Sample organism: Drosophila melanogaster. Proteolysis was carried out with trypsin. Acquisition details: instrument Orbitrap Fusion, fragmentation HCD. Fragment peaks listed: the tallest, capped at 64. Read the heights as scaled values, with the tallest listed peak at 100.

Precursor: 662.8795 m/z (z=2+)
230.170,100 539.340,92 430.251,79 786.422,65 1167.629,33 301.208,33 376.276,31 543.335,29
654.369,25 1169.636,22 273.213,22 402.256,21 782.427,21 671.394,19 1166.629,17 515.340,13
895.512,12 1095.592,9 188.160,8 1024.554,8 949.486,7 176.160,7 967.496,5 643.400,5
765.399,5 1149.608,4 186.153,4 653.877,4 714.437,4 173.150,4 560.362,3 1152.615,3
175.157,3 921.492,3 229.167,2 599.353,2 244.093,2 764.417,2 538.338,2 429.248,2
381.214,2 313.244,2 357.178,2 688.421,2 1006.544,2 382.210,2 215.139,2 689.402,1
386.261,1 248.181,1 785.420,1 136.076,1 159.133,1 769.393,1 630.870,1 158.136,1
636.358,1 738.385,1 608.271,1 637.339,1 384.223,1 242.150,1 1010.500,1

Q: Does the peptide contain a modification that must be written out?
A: Yes, the following: a TMT 6/10/11-plex tag on the N-terminus and a TMT 6/10/11-plex tag on K7.

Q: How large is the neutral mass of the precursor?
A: 1323.744 Da = 2 × (m/z − 1.00728).

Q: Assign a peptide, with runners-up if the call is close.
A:
1. [TMT6plex]-AEIQDYK[TMT6plex] 0.99

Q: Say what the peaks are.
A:
136.076  imm. Y
230.170  tag ion
242.150  internal-IQ
244.093  internal-QD
273.213  a1
301.208  b1
357.178  internal-IQD
376.276  y1
402.256  a2
430.251  b2
515.340  a3
539.340  y2
543.335  b3
636.358  y3-H2O
637.339  y3-NH3
643.400  a4
653.877  parent-H2O 2+
654.369  y3
671.394  b4
764.417  y4-H2O
765.399  y4-NH3
769.393  b5-NH3
782.427  y4
786.422  b5
895.512  y5
921.492  a6
949.486  b6
1006.544  y6-H2O
1024.554  y6

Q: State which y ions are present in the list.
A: y1, y2, y3, y4, y5 and y6.

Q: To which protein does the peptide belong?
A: Transferrin 2 (Tsf2, Q9VTZ5), residues 693 to 699.